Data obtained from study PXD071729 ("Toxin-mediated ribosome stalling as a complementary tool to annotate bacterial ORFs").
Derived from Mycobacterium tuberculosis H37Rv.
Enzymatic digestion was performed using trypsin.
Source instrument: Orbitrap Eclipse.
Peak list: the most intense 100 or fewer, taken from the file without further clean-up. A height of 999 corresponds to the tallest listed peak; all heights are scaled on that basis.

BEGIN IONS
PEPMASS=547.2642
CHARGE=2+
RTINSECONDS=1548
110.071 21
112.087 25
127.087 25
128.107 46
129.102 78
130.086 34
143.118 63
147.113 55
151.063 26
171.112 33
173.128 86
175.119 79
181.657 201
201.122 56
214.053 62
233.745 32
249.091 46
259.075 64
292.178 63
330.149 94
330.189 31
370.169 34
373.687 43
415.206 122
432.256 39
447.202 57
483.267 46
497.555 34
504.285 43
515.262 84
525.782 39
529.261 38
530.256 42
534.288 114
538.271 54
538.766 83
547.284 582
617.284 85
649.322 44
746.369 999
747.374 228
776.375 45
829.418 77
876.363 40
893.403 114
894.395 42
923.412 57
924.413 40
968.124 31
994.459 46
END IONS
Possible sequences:
1. VTM(ox)PDSNSVK (0.99)
Modified residues: oxidation on M3
Chemical formula: C44H76N12O18S
Error: +1.6 ppm
Explained intensity: 51%
Bonds covered: 6 of 9
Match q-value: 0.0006
Source protein: 2,3,4,5-tetrahydropyridine-2,6-dicarboxylate N-succinyltransferase (dapD, P9WP21)
Protein positions: 268-277
Taxon: Mycobacterium tuberculosis
Peak identities:
129.102,y1-H2O
130.086,y1-NH3
147.113,y1
173.128,a2
201.122,b2
249.091,internal-TM(ox)
330.149,b3-H2O
373.687,y7²⁺
415.206,y8-CH4SO²⁺
447.202,y8²⁺
515.262,prec-CH4SO²⁺
534.288,y5
649.322,y6
746.369,y7
747.374,y7 M+1
893.403,y8
994.459,y9